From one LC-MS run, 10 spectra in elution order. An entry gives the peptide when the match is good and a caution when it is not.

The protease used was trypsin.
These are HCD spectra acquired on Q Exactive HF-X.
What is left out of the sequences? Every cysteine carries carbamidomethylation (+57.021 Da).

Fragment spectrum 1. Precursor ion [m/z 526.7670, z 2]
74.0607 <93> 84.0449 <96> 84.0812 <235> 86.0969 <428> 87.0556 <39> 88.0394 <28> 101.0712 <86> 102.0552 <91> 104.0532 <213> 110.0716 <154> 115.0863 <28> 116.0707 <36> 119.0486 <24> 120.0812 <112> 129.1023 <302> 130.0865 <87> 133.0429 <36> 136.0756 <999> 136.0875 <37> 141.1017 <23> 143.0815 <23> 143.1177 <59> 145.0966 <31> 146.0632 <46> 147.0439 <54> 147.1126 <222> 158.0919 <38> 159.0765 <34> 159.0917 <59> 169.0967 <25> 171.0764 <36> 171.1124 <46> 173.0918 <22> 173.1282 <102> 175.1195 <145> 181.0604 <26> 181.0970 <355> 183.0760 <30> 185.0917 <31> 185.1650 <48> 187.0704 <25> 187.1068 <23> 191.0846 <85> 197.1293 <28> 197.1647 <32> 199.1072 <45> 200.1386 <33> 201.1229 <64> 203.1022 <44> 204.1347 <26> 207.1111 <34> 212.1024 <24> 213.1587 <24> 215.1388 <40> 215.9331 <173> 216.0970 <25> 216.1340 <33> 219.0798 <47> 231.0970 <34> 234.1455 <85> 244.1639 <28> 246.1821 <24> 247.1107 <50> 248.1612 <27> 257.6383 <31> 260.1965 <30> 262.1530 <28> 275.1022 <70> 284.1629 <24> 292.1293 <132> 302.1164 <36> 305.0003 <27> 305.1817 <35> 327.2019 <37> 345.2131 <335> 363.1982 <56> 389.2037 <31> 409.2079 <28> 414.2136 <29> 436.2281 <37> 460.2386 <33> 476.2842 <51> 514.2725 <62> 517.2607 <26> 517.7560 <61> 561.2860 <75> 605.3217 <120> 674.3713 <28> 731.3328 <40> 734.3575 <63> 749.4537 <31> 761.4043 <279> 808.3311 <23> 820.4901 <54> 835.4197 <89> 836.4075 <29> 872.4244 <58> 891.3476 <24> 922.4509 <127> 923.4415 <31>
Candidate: no confident match

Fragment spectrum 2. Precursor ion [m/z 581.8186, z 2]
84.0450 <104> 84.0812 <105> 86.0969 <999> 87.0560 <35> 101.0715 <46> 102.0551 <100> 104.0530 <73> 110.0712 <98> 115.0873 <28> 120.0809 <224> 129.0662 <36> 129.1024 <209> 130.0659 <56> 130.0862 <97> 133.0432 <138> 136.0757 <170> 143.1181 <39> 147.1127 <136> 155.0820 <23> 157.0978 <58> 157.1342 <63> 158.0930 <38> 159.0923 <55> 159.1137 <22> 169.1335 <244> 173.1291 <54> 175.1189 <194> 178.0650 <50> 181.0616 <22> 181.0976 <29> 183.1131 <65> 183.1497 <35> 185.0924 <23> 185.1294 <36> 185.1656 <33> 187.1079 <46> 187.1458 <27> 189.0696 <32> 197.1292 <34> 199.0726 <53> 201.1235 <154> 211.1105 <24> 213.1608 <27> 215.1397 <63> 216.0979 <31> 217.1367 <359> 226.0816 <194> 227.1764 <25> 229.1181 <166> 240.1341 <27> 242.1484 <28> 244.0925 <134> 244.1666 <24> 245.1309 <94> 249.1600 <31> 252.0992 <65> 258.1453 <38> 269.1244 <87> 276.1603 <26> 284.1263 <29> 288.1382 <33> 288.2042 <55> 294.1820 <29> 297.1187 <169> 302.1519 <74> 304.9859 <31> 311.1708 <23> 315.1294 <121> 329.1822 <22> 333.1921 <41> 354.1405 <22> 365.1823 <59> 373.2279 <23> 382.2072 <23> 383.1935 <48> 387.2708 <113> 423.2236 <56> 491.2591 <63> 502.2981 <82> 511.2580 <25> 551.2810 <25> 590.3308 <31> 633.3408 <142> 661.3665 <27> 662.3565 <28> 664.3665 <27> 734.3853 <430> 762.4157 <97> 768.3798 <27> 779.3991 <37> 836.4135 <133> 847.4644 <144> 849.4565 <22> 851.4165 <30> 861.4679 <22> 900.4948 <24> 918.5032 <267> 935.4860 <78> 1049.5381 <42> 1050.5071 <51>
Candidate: IMGVTAVGTWK
Certainty: near certain
Monoisotopic mass: 1161.6216 Da | Intensity explained: 35% | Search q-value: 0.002 | Order not fixed by the main ion series: G8-T9
Peak identities: y1 +K 147.1127, y2 +W 333.1921, y4 +GT 491.2591, y5 +V 590.3308, y6 +A 661.3665, y7 +T 762.4157, y8 +V 861.4679, y9 +G 918.5032, y10 +M 1049.5381, b2 +IM 245.1309, b3 +G 302.1519, y1-H2O 129.1024, y1-NH3 130.0862, y9-H2O 900.4948, a2 217.1367, int GVT-H2O 240.1341, int GVT 258.1453, int MGV 288.1382, int GVTA 329.1822, K-NH3 immonium 84.0812, L/I immonium 86.0969, M immonium 104.0530, W immonium 159.0923

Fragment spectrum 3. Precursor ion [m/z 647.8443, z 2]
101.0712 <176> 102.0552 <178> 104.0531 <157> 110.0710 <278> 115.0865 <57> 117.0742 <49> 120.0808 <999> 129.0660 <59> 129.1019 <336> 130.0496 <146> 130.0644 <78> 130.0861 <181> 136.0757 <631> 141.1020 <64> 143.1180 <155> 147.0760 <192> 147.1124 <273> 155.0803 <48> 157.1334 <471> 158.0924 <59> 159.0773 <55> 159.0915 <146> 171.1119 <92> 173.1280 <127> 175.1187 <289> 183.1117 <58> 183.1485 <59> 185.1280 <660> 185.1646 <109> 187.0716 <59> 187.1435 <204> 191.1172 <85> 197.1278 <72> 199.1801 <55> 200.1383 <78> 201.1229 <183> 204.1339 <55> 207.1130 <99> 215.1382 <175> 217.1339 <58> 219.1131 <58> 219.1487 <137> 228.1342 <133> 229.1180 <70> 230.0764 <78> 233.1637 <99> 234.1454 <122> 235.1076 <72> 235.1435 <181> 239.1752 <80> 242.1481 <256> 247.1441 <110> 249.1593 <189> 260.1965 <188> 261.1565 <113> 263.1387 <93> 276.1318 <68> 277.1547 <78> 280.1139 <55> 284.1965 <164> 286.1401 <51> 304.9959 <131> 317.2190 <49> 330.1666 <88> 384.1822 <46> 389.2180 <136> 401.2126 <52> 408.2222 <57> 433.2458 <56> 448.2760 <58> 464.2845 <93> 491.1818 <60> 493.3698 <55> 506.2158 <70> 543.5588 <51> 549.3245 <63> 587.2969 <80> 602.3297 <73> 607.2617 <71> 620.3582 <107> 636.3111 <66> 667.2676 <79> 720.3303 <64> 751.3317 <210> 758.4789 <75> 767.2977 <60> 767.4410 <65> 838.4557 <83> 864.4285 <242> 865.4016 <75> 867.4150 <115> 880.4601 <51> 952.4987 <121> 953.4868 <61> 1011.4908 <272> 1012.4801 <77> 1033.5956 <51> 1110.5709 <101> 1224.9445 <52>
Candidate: ALVFLN(+0.98)NNFNK
Certainty: very likely
Alternative assignments: ALVFLNNN(+0.98)FNK - long shot; ALVFLNN(+0.98)NFNK - long shot
Same sequence; the site is what is uncertain.
Monoisotopic mass: 1293.6717 Da | Intensity explained: 32% | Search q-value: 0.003 | Order not fixed by the main ion series: A1-L2
Peak identities (top candidate): y1 +K 147.1124, y2 +N 261.1565, y3 +F 408.2222, y5 +NN 636.3111, y6 +N(+0.98) 751.3317, y7 +L 864.4285, y8 +F 1011.4908, y9 +V 1110.5709, b2 +AL 185.1280, b3 +V 284.1965, y1-H2O 129.1019, y1-NH3 130.0861, a2 157.1334, F immonium 120.0808

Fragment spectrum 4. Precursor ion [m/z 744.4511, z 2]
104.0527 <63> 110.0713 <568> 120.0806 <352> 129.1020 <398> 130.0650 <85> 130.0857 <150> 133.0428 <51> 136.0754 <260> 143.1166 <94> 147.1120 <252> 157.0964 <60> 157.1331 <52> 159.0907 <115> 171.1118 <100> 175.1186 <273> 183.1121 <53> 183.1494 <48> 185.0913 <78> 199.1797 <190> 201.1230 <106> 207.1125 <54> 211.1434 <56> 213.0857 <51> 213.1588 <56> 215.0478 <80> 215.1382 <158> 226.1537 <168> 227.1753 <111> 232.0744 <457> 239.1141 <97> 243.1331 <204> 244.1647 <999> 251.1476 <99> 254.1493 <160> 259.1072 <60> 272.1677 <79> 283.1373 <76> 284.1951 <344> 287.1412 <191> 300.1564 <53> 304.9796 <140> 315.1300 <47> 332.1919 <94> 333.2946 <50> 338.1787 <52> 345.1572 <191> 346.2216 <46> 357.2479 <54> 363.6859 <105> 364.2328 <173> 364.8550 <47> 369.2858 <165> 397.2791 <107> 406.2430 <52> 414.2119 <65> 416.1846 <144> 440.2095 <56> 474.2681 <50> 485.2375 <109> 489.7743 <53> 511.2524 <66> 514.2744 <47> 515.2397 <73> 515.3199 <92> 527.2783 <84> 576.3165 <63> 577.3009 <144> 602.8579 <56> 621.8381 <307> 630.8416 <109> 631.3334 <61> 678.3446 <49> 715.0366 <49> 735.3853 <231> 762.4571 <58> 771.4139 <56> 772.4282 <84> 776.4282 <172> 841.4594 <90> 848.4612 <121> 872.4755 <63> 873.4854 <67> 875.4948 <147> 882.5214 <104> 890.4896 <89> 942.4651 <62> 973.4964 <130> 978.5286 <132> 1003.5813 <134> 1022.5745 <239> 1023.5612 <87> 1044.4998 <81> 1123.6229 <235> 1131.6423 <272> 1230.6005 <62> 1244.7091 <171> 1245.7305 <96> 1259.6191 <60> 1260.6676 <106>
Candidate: LGLLLHDQLQIPK
Certainty: near certain
Monoisotopic mass: 1486.8871 Da | Intensity explained: 33% | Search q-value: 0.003 | Order not fixed by the main ion series: L1-G2, H6-D7, Q8-L9
Peak identities: y1 +K 147.1120, y2 +P 244.1647, y3 +I 357.2479, y8 978.5286, y8²⁺ 489.7743, y10²⁺ +LL 602.8579, b2 +LG 171.1118, b3 +L 284.1951, b4 +L 397.2791, b7 +LHD 762.4571, b9 +QL 1003.5813, b10 +Q 1131.6423, y1-H2O 129.1020, y1-NH3 130.0857, y2-H2O 226.1537, b8-NH3 873.4854, a2 143.1166, a4 369.2858, int LLH 364.2328, H immonium 110.0713

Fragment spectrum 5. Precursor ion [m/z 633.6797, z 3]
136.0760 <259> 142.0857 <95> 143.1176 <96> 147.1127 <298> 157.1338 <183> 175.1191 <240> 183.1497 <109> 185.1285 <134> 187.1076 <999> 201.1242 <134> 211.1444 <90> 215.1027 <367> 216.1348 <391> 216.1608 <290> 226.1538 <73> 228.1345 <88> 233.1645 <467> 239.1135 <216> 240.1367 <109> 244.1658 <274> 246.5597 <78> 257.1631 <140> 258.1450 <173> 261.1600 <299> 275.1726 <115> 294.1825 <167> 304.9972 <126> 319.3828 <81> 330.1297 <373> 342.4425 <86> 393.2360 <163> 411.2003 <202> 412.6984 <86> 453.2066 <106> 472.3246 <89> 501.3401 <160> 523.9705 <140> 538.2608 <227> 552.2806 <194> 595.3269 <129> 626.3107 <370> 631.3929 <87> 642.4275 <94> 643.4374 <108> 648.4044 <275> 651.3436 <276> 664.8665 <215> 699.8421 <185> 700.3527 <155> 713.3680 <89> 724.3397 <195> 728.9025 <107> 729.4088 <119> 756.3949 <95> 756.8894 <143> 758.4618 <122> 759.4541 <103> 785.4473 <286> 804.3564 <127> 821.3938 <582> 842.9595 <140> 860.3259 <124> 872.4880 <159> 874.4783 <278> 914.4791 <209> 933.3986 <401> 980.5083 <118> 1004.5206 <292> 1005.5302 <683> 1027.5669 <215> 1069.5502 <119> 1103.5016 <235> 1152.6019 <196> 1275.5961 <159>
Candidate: unidentified

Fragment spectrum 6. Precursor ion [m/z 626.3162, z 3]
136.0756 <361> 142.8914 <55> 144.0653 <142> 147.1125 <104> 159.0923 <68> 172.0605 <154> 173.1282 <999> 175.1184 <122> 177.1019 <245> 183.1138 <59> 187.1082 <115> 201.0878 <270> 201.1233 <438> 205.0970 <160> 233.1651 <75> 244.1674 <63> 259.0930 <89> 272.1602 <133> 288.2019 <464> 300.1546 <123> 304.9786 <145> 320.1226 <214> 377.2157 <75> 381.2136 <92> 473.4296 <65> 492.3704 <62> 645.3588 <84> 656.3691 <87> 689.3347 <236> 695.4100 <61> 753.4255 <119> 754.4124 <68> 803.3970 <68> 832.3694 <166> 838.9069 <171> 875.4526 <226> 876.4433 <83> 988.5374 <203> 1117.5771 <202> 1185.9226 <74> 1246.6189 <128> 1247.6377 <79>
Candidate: unknown

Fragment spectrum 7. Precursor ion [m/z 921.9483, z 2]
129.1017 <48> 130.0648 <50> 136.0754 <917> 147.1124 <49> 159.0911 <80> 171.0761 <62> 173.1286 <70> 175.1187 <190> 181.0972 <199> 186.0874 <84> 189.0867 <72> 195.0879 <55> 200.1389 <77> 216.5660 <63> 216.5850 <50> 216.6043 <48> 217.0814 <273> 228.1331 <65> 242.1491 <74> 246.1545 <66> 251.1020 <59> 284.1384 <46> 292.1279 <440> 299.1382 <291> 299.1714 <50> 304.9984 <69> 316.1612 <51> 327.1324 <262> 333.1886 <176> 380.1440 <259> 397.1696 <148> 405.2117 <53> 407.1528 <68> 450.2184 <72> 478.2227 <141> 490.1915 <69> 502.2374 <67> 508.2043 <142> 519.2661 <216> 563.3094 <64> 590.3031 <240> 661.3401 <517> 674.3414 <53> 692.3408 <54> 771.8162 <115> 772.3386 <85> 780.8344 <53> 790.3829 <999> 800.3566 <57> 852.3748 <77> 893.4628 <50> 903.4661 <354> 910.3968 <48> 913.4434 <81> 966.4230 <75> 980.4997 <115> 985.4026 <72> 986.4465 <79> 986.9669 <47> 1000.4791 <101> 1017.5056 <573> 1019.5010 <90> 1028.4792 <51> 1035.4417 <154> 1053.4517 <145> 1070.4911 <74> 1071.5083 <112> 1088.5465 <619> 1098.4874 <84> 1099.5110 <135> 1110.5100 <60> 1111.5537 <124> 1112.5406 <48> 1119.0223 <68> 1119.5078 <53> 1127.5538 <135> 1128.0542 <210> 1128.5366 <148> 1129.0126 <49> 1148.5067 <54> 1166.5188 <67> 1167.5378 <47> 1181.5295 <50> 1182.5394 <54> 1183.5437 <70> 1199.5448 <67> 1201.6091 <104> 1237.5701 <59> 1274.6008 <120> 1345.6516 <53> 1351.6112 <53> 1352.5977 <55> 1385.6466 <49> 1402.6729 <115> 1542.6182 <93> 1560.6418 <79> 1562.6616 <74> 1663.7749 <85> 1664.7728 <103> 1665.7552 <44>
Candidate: YYIQYMSGFDNSLLK via the M+1 peak
Certainty: very likely
Monoisotopic mass: 1840.8706 Da | Intensity explained: 15% | Order not fixed by the main ion series: Y5-M6, G8-L14
Peak identities: y1 +K 147.1124, y8 893.4628, y9 +S 980.4997, y11 +YM 1274.6008, y12 +Q 1402.6729, b2 +YY 327.1324, y1-H2O 129.1017, y12-NH3 1385.6466, a2 299.1382, Y immonium 136.0754

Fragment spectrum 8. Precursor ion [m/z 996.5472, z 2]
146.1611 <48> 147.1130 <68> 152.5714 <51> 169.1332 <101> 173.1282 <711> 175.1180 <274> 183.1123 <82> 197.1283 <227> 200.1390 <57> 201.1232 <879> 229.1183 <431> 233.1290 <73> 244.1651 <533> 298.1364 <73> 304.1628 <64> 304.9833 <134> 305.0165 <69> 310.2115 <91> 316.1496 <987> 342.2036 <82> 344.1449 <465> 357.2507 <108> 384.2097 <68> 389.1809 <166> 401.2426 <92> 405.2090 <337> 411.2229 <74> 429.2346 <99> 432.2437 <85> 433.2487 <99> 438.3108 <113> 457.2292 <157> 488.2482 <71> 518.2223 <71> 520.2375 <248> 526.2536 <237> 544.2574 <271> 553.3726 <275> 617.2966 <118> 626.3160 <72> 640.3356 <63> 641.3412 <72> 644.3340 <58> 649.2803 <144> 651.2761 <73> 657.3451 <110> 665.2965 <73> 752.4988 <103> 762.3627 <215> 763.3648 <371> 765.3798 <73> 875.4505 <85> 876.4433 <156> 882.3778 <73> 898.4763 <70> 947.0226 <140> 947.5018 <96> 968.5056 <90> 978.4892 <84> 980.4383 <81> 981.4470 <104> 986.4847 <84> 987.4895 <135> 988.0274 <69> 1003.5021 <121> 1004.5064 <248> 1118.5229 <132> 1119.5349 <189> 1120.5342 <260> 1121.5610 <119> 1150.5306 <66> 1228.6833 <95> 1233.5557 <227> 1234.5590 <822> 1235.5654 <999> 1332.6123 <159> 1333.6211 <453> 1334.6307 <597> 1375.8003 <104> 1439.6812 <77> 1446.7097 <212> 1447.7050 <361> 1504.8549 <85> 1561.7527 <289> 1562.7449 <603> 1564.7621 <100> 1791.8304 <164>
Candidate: VPYQEFTDFLAKPVLPK
Certainty: very likely
Monoisotopic mass: 1991.0768 Da | Intensity explained: 13% | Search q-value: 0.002 | Order not fixed by the main ion series: Y3-Q4, F6-D8, F9-L10, A11-K12, P13-V14
Peak identities: y1 +K 147.1130, y2 +P 244.1651, y3 +L 357.2507, y5 +PV 553.3726, y7 +AK 752.4988, y12 1375.8003, y13 +E 1504.8549, y15²⁺ +YQ 898.4763, y16²⁺ +P 947.0226, b2 +VP 197.1283, b4 +YQ 488.2482, b5 +E 617.2966, b8 +FTD 980.4383, y4-H2O 438.3108, a2 169.1332, p-NH3²⁺ 988.0274

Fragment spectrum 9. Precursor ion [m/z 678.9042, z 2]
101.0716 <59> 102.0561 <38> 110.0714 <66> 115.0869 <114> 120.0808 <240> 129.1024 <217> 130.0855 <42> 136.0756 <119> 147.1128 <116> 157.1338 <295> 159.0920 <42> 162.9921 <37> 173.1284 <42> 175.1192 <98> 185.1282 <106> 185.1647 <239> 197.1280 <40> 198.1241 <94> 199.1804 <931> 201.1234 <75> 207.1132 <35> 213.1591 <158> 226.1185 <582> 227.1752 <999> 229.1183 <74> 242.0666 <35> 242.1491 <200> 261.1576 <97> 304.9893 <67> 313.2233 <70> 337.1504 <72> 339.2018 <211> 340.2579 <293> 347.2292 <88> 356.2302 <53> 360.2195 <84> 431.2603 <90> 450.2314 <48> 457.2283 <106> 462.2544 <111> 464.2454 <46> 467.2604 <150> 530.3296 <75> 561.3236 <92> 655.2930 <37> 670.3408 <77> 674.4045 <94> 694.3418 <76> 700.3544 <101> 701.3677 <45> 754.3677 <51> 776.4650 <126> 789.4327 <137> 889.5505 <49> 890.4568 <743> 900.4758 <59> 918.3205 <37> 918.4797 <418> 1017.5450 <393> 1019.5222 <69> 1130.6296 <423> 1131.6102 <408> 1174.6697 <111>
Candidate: unidentified

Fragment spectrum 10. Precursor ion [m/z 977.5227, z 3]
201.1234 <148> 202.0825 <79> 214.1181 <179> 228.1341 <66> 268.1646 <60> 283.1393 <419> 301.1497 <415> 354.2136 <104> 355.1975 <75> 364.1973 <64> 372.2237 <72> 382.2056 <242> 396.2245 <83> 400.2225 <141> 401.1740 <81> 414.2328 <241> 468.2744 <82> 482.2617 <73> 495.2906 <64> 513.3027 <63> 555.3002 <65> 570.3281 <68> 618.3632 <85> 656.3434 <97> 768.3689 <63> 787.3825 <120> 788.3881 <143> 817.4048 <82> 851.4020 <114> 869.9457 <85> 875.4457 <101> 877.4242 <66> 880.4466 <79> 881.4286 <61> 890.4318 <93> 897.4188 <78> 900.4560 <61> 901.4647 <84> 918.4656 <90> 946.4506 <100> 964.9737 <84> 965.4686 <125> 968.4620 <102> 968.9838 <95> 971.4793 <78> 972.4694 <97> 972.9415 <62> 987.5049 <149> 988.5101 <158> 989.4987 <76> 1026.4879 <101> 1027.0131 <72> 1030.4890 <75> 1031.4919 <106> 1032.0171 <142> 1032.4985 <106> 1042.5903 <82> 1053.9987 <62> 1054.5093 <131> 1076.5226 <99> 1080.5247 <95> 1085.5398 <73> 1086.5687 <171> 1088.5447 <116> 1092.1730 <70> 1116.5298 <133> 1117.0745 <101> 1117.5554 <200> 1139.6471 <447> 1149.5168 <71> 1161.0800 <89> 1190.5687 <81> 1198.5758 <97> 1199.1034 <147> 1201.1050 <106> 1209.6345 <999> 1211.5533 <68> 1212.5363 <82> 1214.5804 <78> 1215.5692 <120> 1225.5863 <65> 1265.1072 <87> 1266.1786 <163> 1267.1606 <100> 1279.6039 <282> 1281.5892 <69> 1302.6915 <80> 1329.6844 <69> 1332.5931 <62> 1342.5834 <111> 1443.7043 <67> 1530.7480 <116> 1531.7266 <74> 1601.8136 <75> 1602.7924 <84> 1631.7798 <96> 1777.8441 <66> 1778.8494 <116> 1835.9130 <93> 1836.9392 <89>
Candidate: VNSVLPGLVDTPHASQ(-17.03)YPPEIVQM(+15.99)VLK
Certainty: long shot
Alternative assignments: VNSVLPGLVDTPHASQ(-17.03)YPP(+15.99)EIVQMVLK - long shot; VNSVLPGLVDTPHASQ(-17.03)YP(+15.99)PEIVQMVLK - long shot; VNSVLPGLVDTPHASQYPPEIVQ(-17.03)M(+15.99)VLK - long shot
Same sequence; the site is what is uncertain.
Peak identities (top candidate): y14 1601.8136, y15²⁺ +H 869.9457, y16 +P 1835.9130, y16²⁺ 918.4656, y17²⁺ +T 968.9838, y21²⁺ 1161.0800, y22²⁺ +P 1209.6345, y23²⁺ +L 1266.1786, b2 +VN 214.1181, b3 +S 301.1497, b4 +V 400.2225, b5 +L 513.3027, b17²⁺ 881.4286, y22-NH3²⁺ 1201.1050, b3-H2O 283.1393, b4-H2O 382.2056, b5-H2O 495.2906, b13-H2O²⁺ 656.3434, a4 372.2237, int LPG 268.1646, int NSVL 414.2328, int PGLVD 482.2617